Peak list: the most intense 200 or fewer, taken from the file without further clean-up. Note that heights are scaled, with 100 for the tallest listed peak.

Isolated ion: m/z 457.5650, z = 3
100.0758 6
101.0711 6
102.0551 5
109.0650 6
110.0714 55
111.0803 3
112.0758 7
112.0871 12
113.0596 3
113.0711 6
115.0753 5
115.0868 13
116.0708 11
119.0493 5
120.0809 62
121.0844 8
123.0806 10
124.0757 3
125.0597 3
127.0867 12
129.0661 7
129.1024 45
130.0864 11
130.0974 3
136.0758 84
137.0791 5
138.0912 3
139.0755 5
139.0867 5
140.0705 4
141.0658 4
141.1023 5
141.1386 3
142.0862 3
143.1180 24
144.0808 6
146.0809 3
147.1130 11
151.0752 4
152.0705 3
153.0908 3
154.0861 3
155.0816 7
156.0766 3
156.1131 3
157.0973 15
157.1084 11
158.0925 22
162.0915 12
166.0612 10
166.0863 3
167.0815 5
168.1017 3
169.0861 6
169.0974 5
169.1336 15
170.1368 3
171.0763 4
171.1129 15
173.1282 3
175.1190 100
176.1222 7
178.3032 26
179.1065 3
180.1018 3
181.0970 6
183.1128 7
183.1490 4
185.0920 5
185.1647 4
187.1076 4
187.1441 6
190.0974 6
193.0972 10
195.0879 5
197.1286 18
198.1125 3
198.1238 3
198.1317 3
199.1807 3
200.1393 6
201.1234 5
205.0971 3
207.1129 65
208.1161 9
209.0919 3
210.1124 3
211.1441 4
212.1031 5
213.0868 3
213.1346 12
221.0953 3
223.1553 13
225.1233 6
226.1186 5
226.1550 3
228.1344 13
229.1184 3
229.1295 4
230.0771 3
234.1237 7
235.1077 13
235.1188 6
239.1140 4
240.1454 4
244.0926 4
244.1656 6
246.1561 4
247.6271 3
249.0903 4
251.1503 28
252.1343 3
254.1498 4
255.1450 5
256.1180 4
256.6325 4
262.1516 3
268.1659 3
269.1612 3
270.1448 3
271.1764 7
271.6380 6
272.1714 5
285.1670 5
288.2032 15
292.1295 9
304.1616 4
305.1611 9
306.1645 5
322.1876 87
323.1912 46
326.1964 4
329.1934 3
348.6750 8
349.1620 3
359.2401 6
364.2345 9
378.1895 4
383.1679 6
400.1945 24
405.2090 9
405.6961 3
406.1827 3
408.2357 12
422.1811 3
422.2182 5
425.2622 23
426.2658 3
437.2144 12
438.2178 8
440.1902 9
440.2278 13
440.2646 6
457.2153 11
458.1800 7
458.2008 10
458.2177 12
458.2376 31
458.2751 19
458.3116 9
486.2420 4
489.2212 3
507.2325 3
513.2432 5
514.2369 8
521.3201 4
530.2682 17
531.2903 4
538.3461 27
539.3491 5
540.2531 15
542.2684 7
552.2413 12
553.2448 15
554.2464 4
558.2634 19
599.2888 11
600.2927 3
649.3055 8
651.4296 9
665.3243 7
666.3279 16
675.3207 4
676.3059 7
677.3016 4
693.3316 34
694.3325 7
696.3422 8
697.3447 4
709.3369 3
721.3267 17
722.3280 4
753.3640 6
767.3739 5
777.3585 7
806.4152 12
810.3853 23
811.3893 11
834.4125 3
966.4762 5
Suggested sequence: SFGLGVGGPGHTER (confidence 99%)
Modifications: none
Calculated monoisotopic mass: 1369.6739 Da
Share of listed intensity explained: 26%
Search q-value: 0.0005
Protein: Phosphoribosylformylglycinamidine synthase (O3P69_011668, A0AAW0TAH1)
Position in protein: 363-376
Taxon: Scylla paramamosain
Residues whose order the peaks leave open: S1-F2, G5-V6
Fragment annotation:
m/z 175.1190: y1
m/z 207.1129: a2
m/z 120.0809: imm. F
m/z 110.0714: imm. H
m/z 810.3853: y8
m/z 158.0925: y1-NH3
m/z 235.1077: b2
m/z 228.1344: internal GLG
m/z 112.0871: imm. R-NH3
m/z 157.1084: y1-H2O
m/z 811.3893: y8 M+1
m/z 599.2888: y5
m/z 405.2090: b4
m/z 292.1295: b3
m/z 208.1161: a2 M+1
m/z 121.0844: imm. F M+1
m/z 348.6750: y6++
m/z 696.3422: y6
m/z 542.2684: y4
m/z 176.1222: y1 M+1
m/z 753.3640: y7
m/z 271.6380: y4++
m/z 102.0551: imm. E
m/z 212.1031: internal GGP
m/z 966.4762: b11
m/z 304.1616: y2
m/z 697.3447: y6 M+1
m/z 405.6961: y8++
m/z 600.2927: y5 M+1
m/z 349.1620: internal GPGH
Apparently also in the isolation window: RQDGTYIIHLR (3+, m/z 457.92): b2 285.1670, y2 288.2032, b3 400.1945, y3 425.2622, b4 457.2153, y4 538.3461, b5 558.2634, y5 651.4296, b6 721.3267, b7 834.4125

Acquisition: Organism(s): Scylla paramamosain. Enzymatic digestion was performed using trypsin. Run on Orbitrap Fusion Lumos, fragmented with HCD.